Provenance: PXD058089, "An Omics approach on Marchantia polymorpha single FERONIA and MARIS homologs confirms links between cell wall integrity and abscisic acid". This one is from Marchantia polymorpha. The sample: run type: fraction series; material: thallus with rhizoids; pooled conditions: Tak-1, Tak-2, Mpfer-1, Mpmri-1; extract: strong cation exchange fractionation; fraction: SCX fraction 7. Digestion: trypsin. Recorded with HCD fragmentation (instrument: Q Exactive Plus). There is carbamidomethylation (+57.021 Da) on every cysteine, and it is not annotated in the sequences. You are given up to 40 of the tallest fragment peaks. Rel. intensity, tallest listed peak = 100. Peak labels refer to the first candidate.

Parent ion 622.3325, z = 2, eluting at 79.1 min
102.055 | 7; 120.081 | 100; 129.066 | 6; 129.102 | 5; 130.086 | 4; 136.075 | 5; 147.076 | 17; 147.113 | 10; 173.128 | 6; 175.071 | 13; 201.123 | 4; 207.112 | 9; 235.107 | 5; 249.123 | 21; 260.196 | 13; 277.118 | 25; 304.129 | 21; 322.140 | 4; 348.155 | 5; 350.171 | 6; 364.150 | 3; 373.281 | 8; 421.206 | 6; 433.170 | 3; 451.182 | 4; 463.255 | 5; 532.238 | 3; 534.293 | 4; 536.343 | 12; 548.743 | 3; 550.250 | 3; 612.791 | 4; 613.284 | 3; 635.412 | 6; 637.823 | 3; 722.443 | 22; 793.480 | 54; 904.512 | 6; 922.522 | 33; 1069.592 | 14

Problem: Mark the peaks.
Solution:
imm(E)	102.055
imm(F)	120.081
y1-H2O	129.102
y1-NH3	130.086
imm(Y)	136.075
a2	147.076
y1	147.113
b2	175.071
int. SF-CO	207.112
int. SF	235.107
int. FE-CO	249.123
y2	260.196
int. FE	277.118
b3-H2O	304.129
b3	322.140
int. FEA	348.155
int. SVY	350.171
int. SFE	364.150
y3	373.281
int. ASVY	421.206
b4-H2O	433.170
b4	451.182
int. SVYI	463.255
y4	536.343
y5	635.412
y6	722.443
y7	793.480
y8-H2O	904.512
y8	922.522
y9	1069.592

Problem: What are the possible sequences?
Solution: SSFEASVYILK (very high, 99%)

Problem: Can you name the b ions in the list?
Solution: b2, b3 and b4.